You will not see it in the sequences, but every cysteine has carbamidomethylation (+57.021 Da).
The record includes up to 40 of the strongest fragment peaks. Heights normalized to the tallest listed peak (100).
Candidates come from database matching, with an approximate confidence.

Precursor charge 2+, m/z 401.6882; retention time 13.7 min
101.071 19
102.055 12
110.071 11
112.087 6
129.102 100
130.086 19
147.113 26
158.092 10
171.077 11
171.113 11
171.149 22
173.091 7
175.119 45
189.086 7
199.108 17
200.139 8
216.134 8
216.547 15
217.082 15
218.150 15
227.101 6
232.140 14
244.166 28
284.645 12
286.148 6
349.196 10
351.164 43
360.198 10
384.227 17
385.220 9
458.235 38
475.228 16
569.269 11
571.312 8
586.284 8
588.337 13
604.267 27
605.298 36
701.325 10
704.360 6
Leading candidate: TDQPEGR
Confidence in the match: 90%
Modified residues: none; Molecular formula: C31H51N11O14; Calculated mass: 801.3617 Da; Precursor mass error: +0.2 ppm; Intensity explained: 34%; Bonds covered: 5 of 6; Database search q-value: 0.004; Protein's organism: Homo sapiens; Observed mass: 801.362 Da; Order not fixed by the main ion series: P4-E5
Matched peaks: immonium Q = 101.071, immonium E = 102.055, immonium R-NH3 = 112.087, y1-NH3 = 158.092, y1 = 175.119, a2 = 189.086, b2 = 217.082, y2 = 232.140, y5-H2O++ = 284.645, y6++ = 351.164, y4 = 458.235, y5-NH3 = 569.269, y6 = 701.325

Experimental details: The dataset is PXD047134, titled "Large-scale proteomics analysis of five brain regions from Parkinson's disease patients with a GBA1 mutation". Source species: Homo sapiens. The sample: material: brain tissue; clinical group: idiopathic Parkinson's disease. Digestion of the proteins employed trypsin. The instrument in this experiment was Q Exactive HF; ions were fragmented by HCD.